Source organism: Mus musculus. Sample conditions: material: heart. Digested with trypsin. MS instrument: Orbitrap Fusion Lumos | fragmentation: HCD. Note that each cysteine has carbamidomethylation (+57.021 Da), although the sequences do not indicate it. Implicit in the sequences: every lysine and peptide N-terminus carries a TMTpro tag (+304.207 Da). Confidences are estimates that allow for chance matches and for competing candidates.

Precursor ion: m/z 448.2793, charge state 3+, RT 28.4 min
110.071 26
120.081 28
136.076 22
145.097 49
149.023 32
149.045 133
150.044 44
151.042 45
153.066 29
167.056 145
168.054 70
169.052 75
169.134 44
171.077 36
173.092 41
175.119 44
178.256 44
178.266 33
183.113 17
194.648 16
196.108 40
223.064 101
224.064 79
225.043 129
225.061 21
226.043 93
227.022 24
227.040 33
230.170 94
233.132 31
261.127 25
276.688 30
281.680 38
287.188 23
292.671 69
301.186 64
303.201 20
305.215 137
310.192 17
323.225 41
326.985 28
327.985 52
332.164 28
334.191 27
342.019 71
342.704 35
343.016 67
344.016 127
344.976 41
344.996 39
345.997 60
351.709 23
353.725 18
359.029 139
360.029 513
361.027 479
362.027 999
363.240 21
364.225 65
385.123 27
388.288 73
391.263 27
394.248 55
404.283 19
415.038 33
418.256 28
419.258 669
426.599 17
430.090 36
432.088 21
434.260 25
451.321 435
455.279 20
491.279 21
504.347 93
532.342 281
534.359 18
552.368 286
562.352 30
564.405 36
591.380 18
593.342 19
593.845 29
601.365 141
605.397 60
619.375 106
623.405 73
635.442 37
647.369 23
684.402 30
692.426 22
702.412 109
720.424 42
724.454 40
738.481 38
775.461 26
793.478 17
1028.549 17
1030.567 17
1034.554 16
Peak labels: 451.321 -> y1 +K; 552.368 -> y2 +T; 276.688 -> y2^2; 623.405 -> y3 +A; 724.454 -> y4 +T; 419.258 -> b1 +N; 532.342 -> b2 +L; 619.375 -> b3 +S; 720.424 -> b4 +T; 534.359 -> y2-18; 605.397 -> y3-18; 303.201 -> y3-18^2; 353.725 -> y4-18^2; 793.478 -> y5-18; 601.365 -> b3-18; 702.412 -> b4-18; 391.263 -> a1; 504.347 -> a2; 591.380 -> a3; 692.426 -> a4; 305.215 -> whole tag
Peptide matches:
  NLSTATK - 99%
Formula: C46[13C]14H105N11[15N]4O18
Calculated monoisotopic mass: 1341.8113 Da
Precursor mass error: +3.5 ppm
Matched intensity: 33%
Cleavages seen: 6 of 6
Source protein: Prefoldin subunit 3 (Vbp1, P61759)
Taxon: Mus musculus
Precursor neutral mass: 1341.816 Da
Order taken from the database: none